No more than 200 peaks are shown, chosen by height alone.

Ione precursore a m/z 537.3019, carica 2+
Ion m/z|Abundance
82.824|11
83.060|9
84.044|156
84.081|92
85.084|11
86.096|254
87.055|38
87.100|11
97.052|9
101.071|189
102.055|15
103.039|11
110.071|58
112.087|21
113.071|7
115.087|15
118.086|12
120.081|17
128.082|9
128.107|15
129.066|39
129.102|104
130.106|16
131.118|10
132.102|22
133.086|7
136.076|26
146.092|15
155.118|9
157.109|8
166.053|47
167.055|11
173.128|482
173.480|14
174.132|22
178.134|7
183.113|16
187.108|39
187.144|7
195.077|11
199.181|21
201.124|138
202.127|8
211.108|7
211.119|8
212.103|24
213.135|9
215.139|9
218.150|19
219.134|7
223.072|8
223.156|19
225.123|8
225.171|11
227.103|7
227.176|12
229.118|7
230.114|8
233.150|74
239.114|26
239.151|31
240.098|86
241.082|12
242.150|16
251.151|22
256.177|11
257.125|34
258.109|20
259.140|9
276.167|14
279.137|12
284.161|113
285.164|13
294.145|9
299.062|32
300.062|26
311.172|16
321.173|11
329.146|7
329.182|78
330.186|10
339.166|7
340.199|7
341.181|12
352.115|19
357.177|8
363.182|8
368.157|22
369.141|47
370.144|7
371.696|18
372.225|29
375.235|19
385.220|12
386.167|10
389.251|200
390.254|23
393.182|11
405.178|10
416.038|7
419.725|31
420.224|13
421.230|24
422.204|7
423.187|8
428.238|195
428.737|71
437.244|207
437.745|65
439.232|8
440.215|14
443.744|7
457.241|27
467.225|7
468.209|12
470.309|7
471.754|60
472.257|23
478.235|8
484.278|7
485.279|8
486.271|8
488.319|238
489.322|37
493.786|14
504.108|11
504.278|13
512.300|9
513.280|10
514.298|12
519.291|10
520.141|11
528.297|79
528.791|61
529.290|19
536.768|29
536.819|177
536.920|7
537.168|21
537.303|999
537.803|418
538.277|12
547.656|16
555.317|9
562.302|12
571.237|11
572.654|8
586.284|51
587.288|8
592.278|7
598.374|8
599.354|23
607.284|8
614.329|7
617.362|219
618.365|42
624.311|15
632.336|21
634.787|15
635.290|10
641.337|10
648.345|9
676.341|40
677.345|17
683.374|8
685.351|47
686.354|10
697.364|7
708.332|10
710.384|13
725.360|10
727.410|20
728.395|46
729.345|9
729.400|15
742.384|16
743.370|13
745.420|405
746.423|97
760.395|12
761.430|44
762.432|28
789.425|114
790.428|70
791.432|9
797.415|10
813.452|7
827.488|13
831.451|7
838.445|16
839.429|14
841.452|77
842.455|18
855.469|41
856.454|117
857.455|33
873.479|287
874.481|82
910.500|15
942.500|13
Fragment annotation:
  132.102 y1
  233.150 y2
  389.251 y3
  488.319 y4
  617.362 y5
  745.420 y6
  873.479 y7
  437.244 y7++
  493.786 y8++
  201.124 b2
  329.182 b3
  457.241 b4
  586.284 b5
  685.351 b6
  841.452 b7
  421.230 b7++
  942.500 b8
  471.754 b8++
  215.139 y2-H2O
  372.225 y3-NH3
  470.309 y4-H2O
  599.354 y5-H2O
  727.410 y6-H2O
  728.395 y6-NH3
  855.469 y7-H2O
  856.454 y7-NH3
  428.238 y7-H2O++
  183.113 b2-H2O
  311.172 b3-H2O
  439.232 b4-H2O
  440.215 b4-NH3
  173.128 a2
  528.297 precursor-H2O++
  528.791 precursor-NH3++
  537.303 precursor++
  211.108 internal-EV-H2O
  229.118 internal-EV
  230.114 internal-QE-CO
  240.098 internal-QE-H2O
  242.150 internal-LQ
  256.177 internal-VR
  257.125 internal-QQ
  258.109 internal-QE
  339.166 internal-QEV-H2O
  357.177 internal-QEV
  368.157 internal-QQE-H2O
  385.220 internal-EVR
  386.167 internal-QQE
  486.271 internal-EVRT
  513.280 internal-QEVR
  84.044 imm(E-H2O)
  86.096 imm(L/I)
  101.071 imm(Q)
  102.055 imm(E)
  112.087 imm(R-NH3)
  87.100 imm(L/I) isotope
  174.132 a2 isotope
  202.127 b2 isotope
  330.186 b3 isotope
  390.254 y3 isotope
  428.737 y7-H2O++ isotope
  437.745 y7++ isotope
  472.257 b8++ isotope
  489.322 y4 isotope
  529.290 precursor-NH3++ isotope
  537.803 precursor++ isotope
  587.288 b5 isotope
  618.365 y5 isotope
  686.354 b6 isotope
  729.400 y6-NH3 isotope
  746.423 y6 isotope
  842.455 b7 isotope
  857.455 y7-NH3 isotope
  874.481 y7 isotope
Sequences that fit:
* SLQQEVRTL, 0.99
PTMs: none | Formula: C45H80N14O16 | Theoretical neutral mass: 1072.5877 Da | Mass error: +1.5 ppm | Cleavages seen: 8 of 8
Apparently also in the isolation window: ILQEAQNLM[Oxidation] [z=2] - y1 166.053, b2 227.176, y2 279.137, y3 393.182, b4 484.278, b5 555.317, y5 592.278, b6 683.374, b7 797.415, b8 910.500

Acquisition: Sample from Homo sapiens. Conditions of this sample: run type: fraction series; strain: SK-N-MC expressing HLA-A*02:01; material: cells; health: Ewing sarcoma; treatment: interferon gamma; dose: 100 IU/mL; time: 24 h; extract: HLA class I peptides (bb7.2 immunoprecipitation); fraction: 9. Protease: none. Run on Orbitrap Fusion, fragmented with HCD.